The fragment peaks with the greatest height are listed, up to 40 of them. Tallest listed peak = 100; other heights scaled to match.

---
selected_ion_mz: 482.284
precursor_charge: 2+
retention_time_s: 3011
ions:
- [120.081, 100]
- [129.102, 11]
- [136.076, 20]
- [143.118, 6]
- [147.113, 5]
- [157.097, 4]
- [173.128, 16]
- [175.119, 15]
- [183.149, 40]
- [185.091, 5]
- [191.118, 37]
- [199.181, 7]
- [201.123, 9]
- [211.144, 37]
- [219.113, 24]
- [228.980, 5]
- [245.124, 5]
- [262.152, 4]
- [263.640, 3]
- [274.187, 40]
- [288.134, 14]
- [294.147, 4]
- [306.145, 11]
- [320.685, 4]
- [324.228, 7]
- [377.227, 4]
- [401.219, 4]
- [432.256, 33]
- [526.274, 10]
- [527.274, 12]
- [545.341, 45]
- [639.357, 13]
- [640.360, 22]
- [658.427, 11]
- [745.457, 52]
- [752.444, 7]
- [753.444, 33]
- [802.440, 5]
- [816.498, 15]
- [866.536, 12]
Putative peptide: FASILGISR
Estimated confidence: very strong, 99%
Theoretical neutral mass: 962.5549 Da
Intensity explained: 55%
Residues whose order the peaks leave open: G6-I7
Fragment ions: 120.081 is Imm-F; 173.128 is int(SI-CO); 175.119 is y(1); 191.118 is a(2); 201.123 is int(SI); 219.113 is b(2); 245.124 is y(2)-NH3; 262.152 is y(2); 288.134 is b(3)-H2O; 306.145 is b(3); 401.219 is b(4)-H2O; 432.256 is y(4); 545.341 is y(5); 658.427 is y(6); 745.457 is y(7); 816.498 is y(8)

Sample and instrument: Sample conditions: organism: Metallosphaera javensis and Candidatus Micrarchaeota ARM-1; material: whole cells; treatment: co-culture with symbiont ARM-1. The protease here was trypsin. Data were collected with HCD fragmentation on Orbitrap Exploris 480.